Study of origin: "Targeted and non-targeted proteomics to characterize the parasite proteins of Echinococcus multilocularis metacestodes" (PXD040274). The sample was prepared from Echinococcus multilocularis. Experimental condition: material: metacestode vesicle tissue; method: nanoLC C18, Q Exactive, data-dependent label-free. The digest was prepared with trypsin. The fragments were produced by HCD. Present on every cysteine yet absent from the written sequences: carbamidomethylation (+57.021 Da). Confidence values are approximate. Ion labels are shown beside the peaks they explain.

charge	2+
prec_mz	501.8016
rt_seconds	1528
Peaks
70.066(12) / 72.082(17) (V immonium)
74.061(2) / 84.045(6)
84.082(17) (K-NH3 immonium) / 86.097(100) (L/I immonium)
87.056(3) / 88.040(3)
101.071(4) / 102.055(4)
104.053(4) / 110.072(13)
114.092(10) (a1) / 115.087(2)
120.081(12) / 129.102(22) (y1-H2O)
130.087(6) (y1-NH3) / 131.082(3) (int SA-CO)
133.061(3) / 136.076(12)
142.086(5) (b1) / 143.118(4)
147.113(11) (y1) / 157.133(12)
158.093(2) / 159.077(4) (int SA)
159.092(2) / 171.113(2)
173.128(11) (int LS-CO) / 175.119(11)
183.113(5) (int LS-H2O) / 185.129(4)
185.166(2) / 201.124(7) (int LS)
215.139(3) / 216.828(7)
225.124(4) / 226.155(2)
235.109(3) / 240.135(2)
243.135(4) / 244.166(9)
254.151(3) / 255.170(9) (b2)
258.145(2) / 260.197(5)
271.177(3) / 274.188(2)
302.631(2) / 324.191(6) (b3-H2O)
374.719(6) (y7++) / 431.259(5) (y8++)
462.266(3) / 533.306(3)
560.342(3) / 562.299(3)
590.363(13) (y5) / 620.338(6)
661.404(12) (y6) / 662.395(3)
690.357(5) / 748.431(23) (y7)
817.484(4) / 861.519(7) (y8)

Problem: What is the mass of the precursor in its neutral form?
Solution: First m/z − 1.00728, then × 2: 1001.589 Da.

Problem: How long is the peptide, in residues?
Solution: Residues: 9.

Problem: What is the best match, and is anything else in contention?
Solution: [Acetyl]-VLSASSLRK
Match probability: 98%

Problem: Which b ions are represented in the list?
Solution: b1 and b2.

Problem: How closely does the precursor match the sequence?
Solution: With a calculated m/z of 501.8007, the error comes to +1.7 ppm.